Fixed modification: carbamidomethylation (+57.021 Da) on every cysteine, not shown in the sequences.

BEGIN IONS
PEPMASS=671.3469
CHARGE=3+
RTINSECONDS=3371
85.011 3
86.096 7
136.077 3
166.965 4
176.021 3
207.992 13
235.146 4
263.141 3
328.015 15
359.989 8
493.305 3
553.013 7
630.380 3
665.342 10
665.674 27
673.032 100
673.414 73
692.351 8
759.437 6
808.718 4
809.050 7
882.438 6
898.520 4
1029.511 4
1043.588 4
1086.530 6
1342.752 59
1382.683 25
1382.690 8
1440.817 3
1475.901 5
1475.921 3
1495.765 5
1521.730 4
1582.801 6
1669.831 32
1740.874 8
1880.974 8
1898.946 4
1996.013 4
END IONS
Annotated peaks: immonium L/I 86.096 | prec-H2O+++ 665.342 | prec-NH3+++ 665.674 | y9 1029.511 | y10 1086.530 | y13 1382.683 | y14 1495.765 | y15 1582.801 | y16 1669.831 | y17 1740.874 | y19 1898.946
Call: LGTASSLPAQGHADNVAQFK (confidence 90%)
Modified residues: none
Calculated monoisotopic mass: 2011.0123 Da
Explained intensity: 26%
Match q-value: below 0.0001
Residues the ladder does not order: G2-T3, P8-Q10, H12-K20

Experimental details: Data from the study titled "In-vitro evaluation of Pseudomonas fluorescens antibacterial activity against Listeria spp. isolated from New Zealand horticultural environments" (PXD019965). The sample derives from Pseudomonas fluorescens. Pseudomonas fluorescens isolates from an apple packhouse that inhibit Listeria on solid media were profiled by whole-cell lysate proteomics to compare secretion system proteins, especially the type VI secretion system, among strains. Four strains were analysed. Recorded for this sample: material: cells; medium: BHI broth; time: 24 h growth; extract: whole-cell lysate, tryptic digest. Cleaved with trypsin. Source instrument: TripleTOF 6600.